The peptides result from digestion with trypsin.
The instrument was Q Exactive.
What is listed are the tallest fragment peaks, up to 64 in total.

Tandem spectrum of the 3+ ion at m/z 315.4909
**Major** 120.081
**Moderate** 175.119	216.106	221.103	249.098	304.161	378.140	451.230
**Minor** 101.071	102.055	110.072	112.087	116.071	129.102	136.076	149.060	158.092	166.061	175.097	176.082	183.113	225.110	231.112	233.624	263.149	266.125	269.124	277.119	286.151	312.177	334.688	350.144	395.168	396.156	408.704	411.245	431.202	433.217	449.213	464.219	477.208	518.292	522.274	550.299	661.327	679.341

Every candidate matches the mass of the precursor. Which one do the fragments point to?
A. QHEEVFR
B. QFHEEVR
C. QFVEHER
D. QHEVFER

Answer: D, QHEVFER.

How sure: very strong
What each peak is:
y1 175.119
y2 304.161
y3 451.230
y4 550.299
y5 679.341
y6^2 408.704
b2 266.125
b3 395.168
y1-NH3 158.092
y2-H2O 286.151
y3-H2O 433.217
y5-H2O 661.327
b2-NH3 249.098
b3-NH3 378.140
b4-NH3 477.208
a1 101.071
int(FE) 277.119
immonium E 102.055
immonium H 110.072
immonium R-NH3 112.087
immonium F 120.081